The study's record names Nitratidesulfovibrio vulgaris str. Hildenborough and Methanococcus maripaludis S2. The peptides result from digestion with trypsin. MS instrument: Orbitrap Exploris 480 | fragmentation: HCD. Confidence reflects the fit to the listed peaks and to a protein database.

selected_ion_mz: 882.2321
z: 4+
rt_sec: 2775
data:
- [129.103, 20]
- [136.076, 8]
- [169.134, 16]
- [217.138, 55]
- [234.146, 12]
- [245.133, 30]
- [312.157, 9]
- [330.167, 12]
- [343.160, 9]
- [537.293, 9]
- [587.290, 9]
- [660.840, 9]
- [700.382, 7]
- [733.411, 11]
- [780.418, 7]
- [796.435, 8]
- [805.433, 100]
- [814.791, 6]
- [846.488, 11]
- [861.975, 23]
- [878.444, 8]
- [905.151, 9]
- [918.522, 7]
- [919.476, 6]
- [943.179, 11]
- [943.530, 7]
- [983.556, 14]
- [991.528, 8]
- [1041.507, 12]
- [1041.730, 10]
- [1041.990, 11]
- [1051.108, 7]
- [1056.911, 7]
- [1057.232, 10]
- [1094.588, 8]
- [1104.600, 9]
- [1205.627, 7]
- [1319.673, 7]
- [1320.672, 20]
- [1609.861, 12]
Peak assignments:
* 805.433 = y_16 2+
* 217.138 = a_2
* 245.133 = b_2
* 861.975 = y_17 2+
* 129.103 = y_1-H2O
* 1320.672 = b_11
* 983.556 = y_9
* 1609.861 = y_16
* 330.167 = int. SEI
* 234.146 = y_2
* 846.488 = y_8
* 733.411 = y_7
* 905.151 = y_25 3+
* 343.160 = int. IND
* 587.290 = b_5
* 312.157 = int. SEI-H2O
* 660.840 = b_11 2+
* 537.293 = y_16 3+
* 796.435 = b_7-NH3
* 1094.588 = y_30 3+
* 136.076 = imm. Y
* 700.382 = b_6
* 918.522 = y_18 2+
* 1056.911 = y_29 3+
Top candidate: MIINDLLYSEKEIQILPSGNSAIHIASEIVSK (prob. 90%)
Calculated mass: 3524.8800 Da
Precursor error: +5.5 ppm
Backbone bonds with an ion: 13 of 31
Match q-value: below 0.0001
Organism: Methanococcus maripaludis
Order not shown by the fragments: M1-I2, N4-D5, Y8-K11, E12-Q14, P17-I23, A26-V30, S31-K32